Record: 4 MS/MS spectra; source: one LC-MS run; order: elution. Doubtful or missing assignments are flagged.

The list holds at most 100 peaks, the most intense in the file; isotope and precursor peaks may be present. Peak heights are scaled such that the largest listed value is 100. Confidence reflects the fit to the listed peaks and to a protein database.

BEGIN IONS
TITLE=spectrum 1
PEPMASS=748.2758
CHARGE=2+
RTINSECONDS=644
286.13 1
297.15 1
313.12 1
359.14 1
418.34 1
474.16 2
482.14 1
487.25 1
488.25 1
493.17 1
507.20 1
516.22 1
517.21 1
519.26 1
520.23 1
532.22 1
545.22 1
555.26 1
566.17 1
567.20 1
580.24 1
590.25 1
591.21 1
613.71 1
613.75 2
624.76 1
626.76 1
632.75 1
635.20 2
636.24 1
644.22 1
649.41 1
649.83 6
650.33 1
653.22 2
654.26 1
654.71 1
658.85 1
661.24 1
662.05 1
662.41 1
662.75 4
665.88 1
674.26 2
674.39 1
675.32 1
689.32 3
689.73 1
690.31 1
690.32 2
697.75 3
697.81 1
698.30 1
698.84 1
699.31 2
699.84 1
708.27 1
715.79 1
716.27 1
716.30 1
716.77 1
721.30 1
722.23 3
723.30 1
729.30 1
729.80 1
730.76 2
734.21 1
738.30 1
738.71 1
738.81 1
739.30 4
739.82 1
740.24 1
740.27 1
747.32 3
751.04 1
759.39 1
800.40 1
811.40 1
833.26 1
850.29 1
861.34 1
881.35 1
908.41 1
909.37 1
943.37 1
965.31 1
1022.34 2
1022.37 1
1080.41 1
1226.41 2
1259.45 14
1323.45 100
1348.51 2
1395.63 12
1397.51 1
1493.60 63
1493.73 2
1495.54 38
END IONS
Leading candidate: TAPGM(ox)GDQSGC(cam)Y(ph)R
Posterior probability: 98%
Interpreted peaks: 635.20 (y4); 722.23 (y5 +S); 850.29 (y6 +Q); 965.31 (y7 +D); 1022.34 (y8 +G); 1226.41 (y10 +GM(ox)); 613.71 (y10++); 1323.45 (y11 +P); 697.75 (y12++ +A); 861.34 (b9); 833.26 (y6-NH3); 474.16 (y7-H2O++); 1259.45 (y11-CH4SO); 653.22 (y11-H2O++); 716.27 (precursor-CH4SO++); 1495.54 (precursor); 359.14 (int. PGM(ox)G)

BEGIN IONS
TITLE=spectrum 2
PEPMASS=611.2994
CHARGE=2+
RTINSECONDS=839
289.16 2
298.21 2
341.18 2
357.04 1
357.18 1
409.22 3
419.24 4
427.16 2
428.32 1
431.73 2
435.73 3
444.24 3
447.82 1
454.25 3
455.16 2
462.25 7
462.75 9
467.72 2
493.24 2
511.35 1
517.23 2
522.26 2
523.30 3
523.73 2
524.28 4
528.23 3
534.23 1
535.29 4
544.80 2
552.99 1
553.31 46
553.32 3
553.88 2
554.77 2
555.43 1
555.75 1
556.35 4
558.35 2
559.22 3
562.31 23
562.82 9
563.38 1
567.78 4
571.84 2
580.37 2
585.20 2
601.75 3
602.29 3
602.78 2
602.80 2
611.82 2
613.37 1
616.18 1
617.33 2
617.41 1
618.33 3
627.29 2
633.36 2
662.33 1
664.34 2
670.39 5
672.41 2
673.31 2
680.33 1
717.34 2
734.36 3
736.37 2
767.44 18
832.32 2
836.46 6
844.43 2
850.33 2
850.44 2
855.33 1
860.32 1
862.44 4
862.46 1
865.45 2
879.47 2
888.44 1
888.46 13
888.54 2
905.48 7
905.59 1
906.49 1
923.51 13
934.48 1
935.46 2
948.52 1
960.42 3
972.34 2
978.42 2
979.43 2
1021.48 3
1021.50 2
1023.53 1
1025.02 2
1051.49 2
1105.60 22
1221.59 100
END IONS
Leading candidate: SLSS(ph)PGGPSKPK
Posterior probability: 95%
Interpreted peaks: 556.35 (y5); 613.37 (y6 +G); 670.39 (y7 +G); 767.44 (y8 +P); 467.72 (y9++ +S(ph)); 1021.48 (y10 +S); 567.78 (y11++ +L); 455.16 (b4); 850.33 (b9); 978.42 (b10 +K); 836.46 (y9-H3PO4); 923.51 (y10-H3PO4); 462.25 (y10-H3PO4++); 357.18 (b4-H3PO4); 832.32 (b9-H2O); 960.42 (b10-H2O); 562.31 (precursor-H3PO4++); 602.29 (precursor-H2O++); 602.78 (precursor-NH3++); 1221.59 (precursor); 979.43 (b10 isotope)

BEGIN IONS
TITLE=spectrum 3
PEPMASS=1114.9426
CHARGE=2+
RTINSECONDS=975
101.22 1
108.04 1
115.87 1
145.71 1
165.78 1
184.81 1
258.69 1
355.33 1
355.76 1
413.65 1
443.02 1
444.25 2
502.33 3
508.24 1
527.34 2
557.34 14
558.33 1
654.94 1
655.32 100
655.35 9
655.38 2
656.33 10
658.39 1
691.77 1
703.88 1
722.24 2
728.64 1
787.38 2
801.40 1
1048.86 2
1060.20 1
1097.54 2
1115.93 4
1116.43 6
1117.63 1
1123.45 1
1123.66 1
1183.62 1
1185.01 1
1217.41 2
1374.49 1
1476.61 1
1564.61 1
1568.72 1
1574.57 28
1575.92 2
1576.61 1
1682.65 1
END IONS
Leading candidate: DGAGSPGLSEDC(cam)SES(ph)QQTPAR
Posterior probability: 25%
Close rivals: DGAGSPGLSEDC(cam)S(ph)ESQQTPAR (confidence 15%); DGAGSPGLSEDC(cam)SESQQT(ph)PAR (confidence 10%); DGAGSPGLS(ph)EDC(cam)SESQQTPAR (confidence 5%)
Localization is not certain.
Interpreted peaks for the leading candidate: 444.25 (y4); 1574.57 (y13); 655.32 (b8); 1476.61 (y13-H3PO4)

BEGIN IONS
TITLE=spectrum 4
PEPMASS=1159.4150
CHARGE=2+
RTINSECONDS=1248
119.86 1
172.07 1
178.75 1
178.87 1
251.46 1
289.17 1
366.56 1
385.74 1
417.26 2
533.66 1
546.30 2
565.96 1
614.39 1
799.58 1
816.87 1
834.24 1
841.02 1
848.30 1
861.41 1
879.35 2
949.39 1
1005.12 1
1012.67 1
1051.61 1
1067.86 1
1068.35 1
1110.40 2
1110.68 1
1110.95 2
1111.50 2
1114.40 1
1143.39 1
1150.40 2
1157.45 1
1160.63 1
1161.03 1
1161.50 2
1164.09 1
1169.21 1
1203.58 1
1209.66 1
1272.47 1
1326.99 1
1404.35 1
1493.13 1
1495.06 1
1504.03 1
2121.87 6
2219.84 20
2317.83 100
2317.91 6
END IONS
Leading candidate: IAC(cam)EEEFS(ph)DS(ph)EEEGEGGRK
Posterior probability: 60%
Interpreted peaks: 417.26 (y4); 546.30 (y5 +E); 861.41 (y8 +EEG); 1157.45 (y10 +S(ph)E); 1272.47 (y11 +D); 879.35 (b7); 1150.40 (precursor-H2O++); 2317.83 (precursor)

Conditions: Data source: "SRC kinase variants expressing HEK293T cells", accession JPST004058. Species of origin: Homo sapiens. The sample: strain: HEK293T; material: cell lysate; extract: TiO2 phosphopeptide enrichment. The digesting enzyme was trypsin.